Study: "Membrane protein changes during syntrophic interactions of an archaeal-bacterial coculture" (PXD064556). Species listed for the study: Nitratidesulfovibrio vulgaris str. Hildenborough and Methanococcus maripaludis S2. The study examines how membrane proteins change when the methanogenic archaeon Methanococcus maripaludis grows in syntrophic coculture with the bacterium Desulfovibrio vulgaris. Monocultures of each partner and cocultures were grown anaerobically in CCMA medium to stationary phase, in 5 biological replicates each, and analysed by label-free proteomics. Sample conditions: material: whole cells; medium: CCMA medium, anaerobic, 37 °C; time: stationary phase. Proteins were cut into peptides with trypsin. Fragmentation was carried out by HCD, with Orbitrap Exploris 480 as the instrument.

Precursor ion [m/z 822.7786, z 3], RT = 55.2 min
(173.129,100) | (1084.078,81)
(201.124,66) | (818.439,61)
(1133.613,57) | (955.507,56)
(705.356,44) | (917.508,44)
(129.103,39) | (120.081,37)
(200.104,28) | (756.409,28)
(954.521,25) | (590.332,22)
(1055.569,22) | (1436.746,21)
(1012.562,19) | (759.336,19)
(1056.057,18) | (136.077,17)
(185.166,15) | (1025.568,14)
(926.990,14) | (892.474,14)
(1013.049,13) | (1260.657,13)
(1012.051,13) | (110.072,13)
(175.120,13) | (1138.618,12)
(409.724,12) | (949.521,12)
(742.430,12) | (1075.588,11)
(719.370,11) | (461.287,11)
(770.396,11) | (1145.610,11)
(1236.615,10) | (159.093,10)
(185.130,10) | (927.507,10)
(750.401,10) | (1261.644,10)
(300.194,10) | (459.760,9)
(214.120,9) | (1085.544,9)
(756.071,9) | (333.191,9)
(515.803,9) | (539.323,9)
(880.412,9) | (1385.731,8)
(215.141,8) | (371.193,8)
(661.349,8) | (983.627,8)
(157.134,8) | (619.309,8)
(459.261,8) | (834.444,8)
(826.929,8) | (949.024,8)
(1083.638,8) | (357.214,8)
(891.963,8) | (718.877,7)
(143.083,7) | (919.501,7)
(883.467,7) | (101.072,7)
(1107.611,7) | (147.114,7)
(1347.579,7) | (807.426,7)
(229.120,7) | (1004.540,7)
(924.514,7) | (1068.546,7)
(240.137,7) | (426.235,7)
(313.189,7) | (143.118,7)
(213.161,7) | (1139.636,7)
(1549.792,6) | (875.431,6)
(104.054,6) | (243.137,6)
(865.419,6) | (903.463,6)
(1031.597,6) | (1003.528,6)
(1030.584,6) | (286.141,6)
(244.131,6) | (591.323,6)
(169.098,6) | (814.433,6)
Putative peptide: unassigned
Measured neutral mass: 2465.314 Da